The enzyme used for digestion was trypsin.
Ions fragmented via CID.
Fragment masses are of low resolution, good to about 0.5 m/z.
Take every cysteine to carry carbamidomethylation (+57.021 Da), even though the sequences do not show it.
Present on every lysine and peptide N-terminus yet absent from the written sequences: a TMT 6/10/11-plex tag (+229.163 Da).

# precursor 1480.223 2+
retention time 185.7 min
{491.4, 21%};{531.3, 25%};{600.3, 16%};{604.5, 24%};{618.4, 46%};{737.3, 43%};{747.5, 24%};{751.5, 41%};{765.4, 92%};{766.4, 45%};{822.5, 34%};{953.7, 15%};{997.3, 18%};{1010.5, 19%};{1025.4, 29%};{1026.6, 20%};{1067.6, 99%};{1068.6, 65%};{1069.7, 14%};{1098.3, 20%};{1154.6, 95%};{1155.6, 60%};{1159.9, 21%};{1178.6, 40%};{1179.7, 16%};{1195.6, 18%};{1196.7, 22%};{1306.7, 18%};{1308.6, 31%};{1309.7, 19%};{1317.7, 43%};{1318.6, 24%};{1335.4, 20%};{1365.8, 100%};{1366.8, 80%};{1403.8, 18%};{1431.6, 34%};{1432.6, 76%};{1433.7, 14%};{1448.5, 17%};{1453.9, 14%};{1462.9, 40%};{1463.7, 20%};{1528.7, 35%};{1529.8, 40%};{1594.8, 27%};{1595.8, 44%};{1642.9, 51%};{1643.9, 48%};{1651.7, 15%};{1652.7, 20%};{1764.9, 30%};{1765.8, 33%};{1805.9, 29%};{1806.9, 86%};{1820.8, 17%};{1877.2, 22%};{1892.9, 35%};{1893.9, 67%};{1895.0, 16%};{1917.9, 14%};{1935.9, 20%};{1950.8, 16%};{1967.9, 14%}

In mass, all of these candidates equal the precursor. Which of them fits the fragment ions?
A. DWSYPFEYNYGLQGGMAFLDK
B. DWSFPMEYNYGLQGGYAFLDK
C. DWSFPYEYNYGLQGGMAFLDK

Option C, DWSFPYEYNYGLQGGMAFLDK. In terms of matched b and y ions, the counts are 23 for A, 9 for B and 25 for C.

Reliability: confident
Ion assignments: 491.4 [y2+], 531.3 [b2+], 600.3 [b3-H2O+], 604.5 [y3+], 618.4 [b3+], 747.5 [b4-H2O+], 751.5 [y4+], 765.4 [b4+], 766.4 [b4+ isotope], 822.5 [y5+], 953.7 [y6+], 1010.5 [y7+], 1025.4 [b6+], 1067.6 [y8+], 1068.6 [y8+ isotope], 1098.3 [y17++], 1154.6 [b7+], 1155.6 [b7+ isotope], 1195.6 [y9+], 1308.6 [y10+], 1309.7 [y10+ isotope], 1317.7 [b8+], 1318.6 [b8+ isotope], 1365.8 [y11+], 1366.8 [y11+ isotope], 1431.6 [b9+], 1528.7 [y12+], 1529.8 [y12+ isotope], 1594.8 [b10+], 1642.9 [y13+], 1643.9 [y13+ isotope], 1651.7 [b11+], 1764.9 [b12+], 1765.8 [b12+ isotope], 1805.9 [y14+], 1892.9 [b13+], 1917.9 [y15-NH3+]